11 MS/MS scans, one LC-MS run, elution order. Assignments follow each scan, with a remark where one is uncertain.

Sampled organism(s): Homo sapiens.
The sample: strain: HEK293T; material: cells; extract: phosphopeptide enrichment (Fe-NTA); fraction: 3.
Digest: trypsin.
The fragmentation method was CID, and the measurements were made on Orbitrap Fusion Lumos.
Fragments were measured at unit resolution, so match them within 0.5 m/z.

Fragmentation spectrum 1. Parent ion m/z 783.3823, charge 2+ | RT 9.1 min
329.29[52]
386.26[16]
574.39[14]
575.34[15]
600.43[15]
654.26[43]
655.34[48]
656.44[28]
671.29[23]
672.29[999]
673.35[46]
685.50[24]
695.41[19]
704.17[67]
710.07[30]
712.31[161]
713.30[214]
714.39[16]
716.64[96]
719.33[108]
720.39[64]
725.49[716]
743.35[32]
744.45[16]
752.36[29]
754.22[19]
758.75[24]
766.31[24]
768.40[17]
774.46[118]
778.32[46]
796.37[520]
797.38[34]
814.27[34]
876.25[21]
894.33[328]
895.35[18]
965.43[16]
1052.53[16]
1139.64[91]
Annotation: y3 +PGR (329.29); y8 (894.33); b1 +[TMT6plex]-R (386.26); b4 +GND (672.29); y8-H3PO4 (796.37); y8-H2O (876.25); b4-H2O (654.26); b4-NH3 (655.34); b5-NH3 (752.36); b9-H3PO4 (1139.64); precursor-H2O++ (774.46); b4 M+1 (673.35); y8 M+1 (895.35)
Best hit: [TMT6plex]-RGNDPLTSS[Phospho]PGR, probability 55%; else [TMT6plex]-RGNDPLTS[Phospho]SPGR, probability 20%; else [TMT6plex]-RGNDPLT[Phospho]SSPGR, probability 15%
Too few site-determining ions to place the modification firmly.

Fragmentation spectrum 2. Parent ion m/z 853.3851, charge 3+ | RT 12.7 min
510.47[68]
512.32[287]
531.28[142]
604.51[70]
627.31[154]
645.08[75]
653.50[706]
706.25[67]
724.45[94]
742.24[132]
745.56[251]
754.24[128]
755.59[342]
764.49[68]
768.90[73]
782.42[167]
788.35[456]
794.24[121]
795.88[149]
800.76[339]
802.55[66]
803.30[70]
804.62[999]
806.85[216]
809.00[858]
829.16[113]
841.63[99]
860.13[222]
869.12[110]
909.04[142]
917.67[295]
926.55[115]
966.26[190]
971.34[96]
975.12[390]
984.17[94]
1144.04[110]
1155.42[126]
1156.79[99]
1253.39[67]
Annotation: y4 (512.32); y6 +DD (742.24); y8 +ND (971.34); y10 +S[Phospho]D (1253.39); b7++ (531.28); b9++ +ED (653.50); b11++ +S[Phospho]D (794.24); b13++ +ND (909.04); b14++ +D (966.26); y10-H3PO4 (1155.42); b11-H3PO4++ (745.56); b12-H3PO4++ (802.55); b13-H3PO4++ (860.13); b14-H3PO4++ (917.67); b15-H3PO4++ (975.12); y5 or y10++ (627.31)
Best hit: [TMT6plex]-VPRPPEREDS[Phospho]DNDDDTHVR, probability 90%
Elemental formula: C98[13C]4H162N32[15N]O42P

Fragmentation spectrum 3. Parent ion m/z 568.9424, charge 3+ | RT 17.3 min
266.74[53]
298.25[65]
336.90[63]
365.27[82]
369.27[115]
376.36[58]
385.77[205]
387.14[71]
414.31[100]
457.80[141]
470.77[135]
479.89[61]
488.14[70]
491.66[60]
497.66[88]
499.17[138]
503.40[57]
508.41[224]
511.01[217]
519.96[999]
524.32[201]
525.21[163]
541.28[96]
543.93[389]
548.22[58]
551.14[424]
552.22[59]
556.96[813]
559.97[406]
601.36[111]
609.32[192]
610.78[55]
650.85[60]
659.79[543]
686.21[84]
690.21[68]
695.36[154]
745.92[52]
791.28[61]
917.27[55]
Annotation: y1 +K[TMT6plex] (376.36); y2++ +R (266.74); y4++ +S[Phospho]A (385.77); y5++ +G (414.31); y6++ +S (457.80); y7++ +T (508.41); y8++ +A (543.93); y9++ +M (609.32); y10++ +T (659.79); y11++ +A (695.36); y12++ +T (745.92); y12+++ (497.66); b4 (387.14); b5 +T (488.14); b7 +MA (690.21); b8 +T (791.28); y5-H3PO4++ (365.27); y10-H3PO4++ (610.78); y10-H2O++ (650.85); b3-H2O (298.25); b4-H2O (369.27); b6-H2O (601.36)
Best hit: [Acetyl]-ATTATMATSGS[Phospho]ARK[TMT6plex], probability 99%
Elemental formula: C63[13C]4H119N19[15N]O27PS

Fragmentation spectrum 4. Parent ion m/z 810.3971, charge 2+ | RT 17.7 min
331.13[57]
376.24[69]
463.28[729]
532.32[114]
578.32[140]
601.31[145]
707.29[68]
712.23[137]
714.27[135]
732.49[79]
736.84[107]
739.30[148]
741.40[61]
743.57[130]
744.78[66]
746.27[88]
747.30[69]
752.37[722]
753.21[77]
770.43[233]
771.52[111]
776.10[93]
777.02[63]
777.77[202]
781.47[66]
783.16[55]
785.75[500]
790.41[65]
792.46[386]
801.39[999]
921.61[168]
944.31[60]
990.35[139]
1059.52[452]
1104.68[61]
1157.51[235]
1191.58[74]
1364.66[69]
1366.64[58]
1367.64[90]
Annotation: y1 +K[TMT6plex] (376.24); y2 +S (463.28); y3 +D (578.32); y4 +E (707.29); y6 +LT (921.61); b1 +[TMT6plex]-T (331.13); b3 +SN (532.32); b8 (1157.51); y5-H2O (790.41); y8-H3PO4 (1104.68); y9-H3PO4 (1191.58); b4-H3PO4 (601.31); b5-H3PO4 (714.27); b8-H3PO4 (1059.52); precursor-H2O++ (801.39)
Best hit: [TMT6plex]-TSNS[Phospho]LTEDSK[TMT6plex], probability 50%; else [TMT6plex]-TSNSLT[Phospho]EDSK[TMT6plex], probability 30%; else [TMT6plex]-TS[Phospho]NSLTEDSK[TMT6plex], probability 20%
Too few site-determining ions to place the modification firmly.

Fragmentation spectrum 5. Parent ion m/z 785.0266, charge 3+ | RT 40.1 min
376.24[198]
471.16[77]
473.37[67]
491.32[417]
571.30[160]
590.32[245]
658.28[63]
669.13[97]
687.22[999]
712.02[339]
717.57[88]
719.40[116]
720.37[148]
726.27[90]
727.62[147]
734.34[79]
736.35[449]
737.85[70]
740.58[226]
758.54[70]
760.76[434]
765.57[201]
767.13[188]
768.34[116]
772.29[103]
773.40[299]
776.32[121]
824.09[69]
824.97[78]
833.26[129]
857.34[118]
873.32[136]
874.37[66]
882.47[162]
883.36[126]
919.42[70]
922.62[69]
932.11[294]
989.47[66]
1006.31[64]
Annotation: y1 +K[TMT6plex] (376.24); y2 +D (491.32); y3 +V (590.32); y4 +E (719.40); b3 +[TMT6plex]-ELV (571.30); b4 +S (658.28); b7 +SSS (919.42); b13++ (734.34); b15++ +S[Phospho]E (882.47); b16++ +V (932.11); y2-H2O (473.37); b15-H3PO4++ (833.26); b15-H2O++ (873.32)
Best hit: [TMT6plex]-ELVSSSSSGSDSDS[Phospho]EVDK[TMT6plex], probability 55%; else [TMT6plex]-ELVSSSSSGSDS[Phospho]DSEVDK[TMT6plex], probability 20%; else [TMT6plex]-ELVSSSSSGS[Phospho]DSDSEVDK[TMT6plex], probability 15%; else [TMT6plex]-ELVSSSSS[Phospho]GSDSDSEVDK[TMT6plex], probability 5%
Too few site-determining ions to place the modification firmly.

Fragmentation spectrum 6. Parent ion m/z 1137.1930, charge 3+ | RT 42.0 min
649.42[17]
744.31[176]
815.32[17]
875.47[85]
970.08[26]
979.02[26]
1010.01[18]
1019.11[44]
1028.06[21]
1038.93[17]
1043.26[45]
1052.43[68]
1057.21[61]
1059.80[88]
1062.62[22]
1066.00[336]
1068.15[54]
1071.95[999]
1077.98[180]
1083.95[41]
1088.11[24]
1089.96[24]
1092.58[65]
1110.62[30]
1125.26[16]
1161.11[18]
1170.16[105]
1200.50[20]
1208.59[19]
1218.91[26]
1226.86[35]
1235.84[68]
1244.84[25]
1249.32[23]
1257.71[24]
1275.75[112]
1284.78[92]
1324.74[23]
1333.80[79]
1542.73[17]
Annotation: y4 (649.42); y6 +PE (875.47); y17++ (1068.15); y22++ (1333.80); b5 (744.31); b10 (1275.75); b18++ (1052.43); y9-H3PO4 (1208.59); y17-H3PO4++ (1019.11); y21-H3PO4++ (1249.32); y22-H3PO4++ (1284.78); y22-H2O++ (1324.74); b10-H2O (1257.71); b21-H3PO4++ (1218.91); b8 or y17-NH3++ (1059.80)
Best hit: [TMT6plex]-RGEGDAPFSEPGTTSTQRPS[Phospho]S[Phospho]PETATK[TMT6plex], probability 25%; else [TMT6plex]-RGEGDAPFSEPGTTS[Phospho]TQRPSS[Phospho]PETATK[TMT6plex], probability 15%; else [TMT6plex]-RGEGDAPFSEPGTT[Phospho]STQRPSS[Phospho]PETATK[TMT6plex], probability 10%; else [TMT6plex]-RGEGDAPFSEPGT[Phospho]TSTQRPSS[Phospho]PETATK[TMT6plex], probability 10%; else anything else, probability 40%
Too few site-determining ions to place the modification firmly.

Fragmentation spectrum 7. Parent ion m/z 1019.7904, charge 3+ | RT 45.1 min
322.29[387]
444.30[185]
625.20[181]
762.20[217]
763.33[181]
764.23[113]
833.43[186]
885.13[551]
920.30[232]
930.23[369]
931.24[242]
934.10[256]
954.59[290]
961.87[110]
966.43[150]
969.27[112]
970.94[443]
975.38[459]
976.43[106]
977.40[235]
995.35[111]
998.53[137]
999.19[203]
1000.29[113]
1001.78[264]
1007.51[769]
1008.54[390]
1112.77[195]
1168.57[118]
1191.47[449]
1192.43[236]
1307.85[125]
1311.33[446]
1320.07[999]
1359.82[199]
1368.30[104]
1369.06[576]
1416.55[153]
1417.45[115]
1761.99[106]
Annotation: y2 +FR (322.29); y5 +TSD (625.20); y6 +H (762.20); y8 +PA (930.23); y16++ (934.10); y17++ +S (977.40); y24++ (1307.85); b2 +[TMT6plex]-VD (444.30); b7 (920.30); b8 +S (1007.51); b10 +PS (1191.47); b12 +PQ (1416.55); b23++ (1311.33); b24++ +D (1369.06); b24-H3PO4++ (1320.07); b24-H2O++ (1359.82); y7 or b6 (833.43); y16-H3PO4++ or y15++ (885.13); y8 M+1 (931.24); b8 M+1 (1008.54); b10 M+1 (1192.43); b12 M+1 (1417.45)
Best hit: [TMT6plex]-VDSSTNSSPSPQQSESLS[Phospho]PAHTSDFR, probability 70%; else [TMT6plex]-VDSSTNSSPSPQQS[Phospho]ESLSPAHTSDFR, probability 15%; else [TMT6plex]-VDSSTNSSPSPQQSES[Phospho]LSPAHTSDFR, probability 10%
Too few site-determining ions to place the modification firmly.

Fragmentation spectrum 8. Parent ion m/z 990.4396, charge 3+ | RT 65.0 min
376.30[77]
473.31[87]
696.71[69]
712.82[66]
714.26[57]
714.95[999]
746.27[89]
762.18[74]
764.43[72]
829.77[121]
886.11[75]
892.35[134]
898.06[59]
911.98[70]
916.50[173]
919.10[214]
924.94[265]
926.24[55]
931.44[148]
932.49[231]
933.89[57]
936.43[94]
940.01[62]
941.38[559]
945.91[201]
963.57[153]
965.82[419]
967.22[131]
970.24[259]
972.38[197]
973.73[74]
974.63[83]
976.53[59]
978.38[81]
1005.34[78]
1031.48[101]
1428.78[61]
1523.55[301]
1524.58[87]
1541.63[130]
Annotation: y1 +K[TMT6plex] (376.30); y2 +P (473.31); y8 (1031.48); y12 (1428.78); y12++ (714.95); y13++ +V (764.43); y16++ +AAT (886.11); b11 (1541.63); b15++ (970.24); y7-H2O (916.50); y17-H2O++ (941.38); b6-H3PO4 (972.38); b11-H2O (1523.55); b11-H2O++ (762.18); b11-H2O M+1 (1524.58)
Best hit: [TMT6plex]-FS[Phospho]DS[Phospho]EDEAATVPGNEPTTASTPK[TMT6plex], probability 50%; else [TMT6plex]-FS[Phospho]DSEDEAAT[Phospho]VPGNEPTTASTPK[TMT6plex], probability 20%; else [TMT6plex]-FSDS[Phospho]EDEAAT[Phospho]VPGNEPTTASTPK[TMT6plex], probability 20%
Too few site-determining ions to place the modification firmly.

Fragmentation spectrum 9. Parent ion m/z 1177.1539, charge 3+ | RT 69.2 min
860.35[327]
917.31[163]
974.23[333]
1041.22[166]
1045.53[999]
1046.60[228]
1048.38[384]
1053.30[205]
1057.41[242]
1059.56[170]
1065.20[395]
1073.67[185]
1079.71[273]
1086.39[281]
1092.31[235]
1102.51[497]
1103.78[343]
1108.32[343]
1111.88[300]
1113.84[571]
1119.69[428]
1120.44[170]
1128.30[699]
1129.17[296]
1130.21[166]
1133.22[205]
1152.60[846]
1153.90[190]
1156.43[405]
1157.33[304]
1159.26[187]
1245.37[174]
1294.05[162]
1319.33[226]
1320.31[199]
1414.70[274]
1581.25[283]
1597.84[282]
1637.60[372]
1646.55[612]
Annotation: y10 (1156.43); y11 +Y (1319.33); b6 (860.35); b7 +G (917.31); b9 +GA (1045.53); b10 +G (1102.51); b13 +PSQ (1414.70); b32++ (1646.55); b26-H2O++ or b26-NH3++ (1294.05); b9 M+1 (1046.60); y10 M+1 (1157.33); y11 M+1 (1320.31)
Best hit: [TMT6plex]-FPSGNQGGAGPSQGSGGGTGGS[Phospho]VYTEDNDDDLYG, probability 20%; else [TMT6plex]-FPSGNQGGAGPSQGS[Phospho]GGGTGGSVYTEDNDDDLYG, probability 15%; else [TMT6plex]-FPSGNQGGAGPSQGSGGGT[Phospho]GGSVYTEDNDDDLYG, probability 10%; else [TMT6plex]-FPSGNQGGAGPS[Phospho]QGSGGGTGGSVYTEDNDDDLYG, probability 5%; else anything else, probability 50%
Too few site-determining ions to place the modification firmly.

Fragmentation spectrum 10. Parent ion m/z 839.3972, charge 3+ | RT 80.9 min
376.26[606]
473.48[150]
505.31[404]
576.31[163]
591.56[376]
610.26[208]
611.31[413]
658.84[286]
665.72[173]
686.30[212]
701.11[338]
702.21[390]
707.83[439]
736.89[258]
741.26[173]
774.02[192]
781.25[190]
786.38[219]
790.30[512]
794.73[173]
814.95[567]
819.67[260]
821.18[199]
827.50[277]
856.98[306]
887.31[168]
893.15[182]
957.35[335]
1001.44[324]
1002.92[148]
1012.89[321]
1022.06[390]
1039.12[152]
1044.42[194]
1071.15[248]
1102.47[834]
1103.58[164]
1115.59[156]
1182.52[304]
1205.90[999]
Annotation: y1 +K[TMT6plex] (376.26); y2 +E (505.31); y3 +A (576.31); y7 (1044.42); y8 +A (1115.59); y11++ +PMA (707.83); b4 (686.30); b7 +GEE (1001.44); b8 +T (1102.47); b10++ +PM (665.72); b11++ +A (701.11); b12++ +A (736.89); b13++ +D (794.73); b18++ (1071.15); y5-H3PO4 (702.21); y10-H3PO4++ (610.26); y11-H3PO4++ (658.84); y13-H3PO4++ (774.02); b9-H2O++ (591.56); b17-H3PO4++ (957.35); b18-H3PO4++ (1022.06); y14++ or b15++ (887.31); b8 M+1 (1103.58)
Best hit: [TMT6plex]-TELLGEETPMAADEGS[Phospho]AEK[TMT6plex], probability 99%
Elemental formula: C97[13C]8H173N22[15N]2O42PS

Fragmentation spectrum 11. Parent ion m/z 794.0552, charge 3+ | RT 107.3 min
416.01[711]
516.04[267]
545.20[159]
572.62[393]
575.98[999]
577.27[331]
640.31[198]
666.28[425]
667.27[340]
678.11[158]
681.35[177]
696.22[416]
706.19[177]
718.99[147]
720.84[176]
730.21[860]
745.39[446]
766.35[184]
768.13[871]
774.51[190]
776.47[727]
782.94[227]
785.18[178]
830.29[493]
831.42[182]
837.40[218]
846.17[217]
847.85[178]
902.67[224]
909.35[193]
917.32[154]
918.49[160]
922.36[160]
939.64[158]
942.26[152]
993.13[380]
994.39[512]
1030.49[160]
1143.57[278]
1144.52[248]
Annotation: y3 +NSK[TMT6plex] (577.27); y6 +PGV (830.29); y6++ (416.01); y12++ (768.13); y15++ +DGE (918.49); b4 (545.20); b7 +DGE (846.17); b10 +PTV (1143.57); b10++ (572.62); b16++ (902.67); y17-H2O++ (1030.49); y6 M+1 (831.42); b10 M+1 (1144.52)
Best hit: [Acetyl]-MEELDGEPTVT[Phospho]LIPGVNSK[TMT6plex], probability 70%; else [Acetyl]-MEELDGEPT[Phospho]VTLIPGVNSK[TMT6plex], probability 20%
Too few site-determining ions to place the modification firmly.